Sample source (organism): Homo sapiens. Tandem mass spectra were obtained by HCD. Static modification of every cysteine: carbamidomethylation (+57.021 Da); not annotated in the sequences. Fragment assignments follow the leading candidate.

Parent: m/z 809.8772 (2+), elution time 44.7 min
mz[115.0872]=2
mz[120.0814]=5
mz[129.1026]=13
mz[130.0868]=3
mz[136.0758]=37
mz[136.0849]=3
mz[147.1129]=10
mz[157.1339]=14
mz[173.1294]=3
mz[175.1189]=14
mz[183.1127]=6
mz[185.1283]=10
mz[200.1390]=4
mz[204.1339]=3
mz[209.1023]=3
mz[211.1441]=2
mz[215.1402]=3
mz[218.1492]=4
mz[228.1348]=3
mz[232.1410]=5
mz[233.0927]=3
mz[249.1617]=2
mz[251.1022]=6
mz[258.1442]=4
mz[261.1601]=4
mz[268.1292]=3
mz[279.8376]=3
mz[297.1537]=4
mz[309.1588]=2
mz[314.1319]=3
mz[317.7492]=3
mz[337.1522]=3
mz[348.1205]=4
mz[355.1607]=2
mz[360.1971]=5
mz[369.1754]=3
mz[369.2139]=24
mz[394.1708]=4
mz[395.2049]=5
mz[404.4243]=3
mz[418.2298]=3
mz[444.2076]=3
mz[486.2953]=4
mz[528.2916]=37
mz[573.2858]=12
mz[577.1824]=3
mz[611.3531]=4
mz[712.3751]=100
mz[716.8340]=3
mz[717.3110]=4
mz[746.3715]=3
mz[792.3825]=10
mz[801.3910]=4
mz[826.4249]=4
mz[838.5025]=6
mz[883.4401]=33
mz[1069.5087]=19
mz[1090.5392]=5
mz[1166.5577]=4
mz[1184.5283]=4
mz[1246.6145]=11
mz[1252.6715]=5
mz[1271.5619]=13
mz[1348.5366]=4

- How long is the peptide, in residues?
  Its length is 16 residues.

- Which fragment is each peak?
  175.1189 [y1] | 232.1410 [y2] | 360.1971 [y3] | 528.2916 [y5] | 712.3751 [y7] | 826.4249 [y8] | 883.4401 [y9] | 1069.5087 [y11] | 1184.5283 [y12] | 1271.5619 [y13] | 185.1283 [b2] | 157.1339 [a2] | 233.0927 [internal YS-H2O] | 251.1022 [internal YS] | 297.1537 [internal PAQ] | 136.0758 [Y immonium]

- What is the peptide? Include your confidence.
  ALYSDGEGNPSPAQGR (almost certain)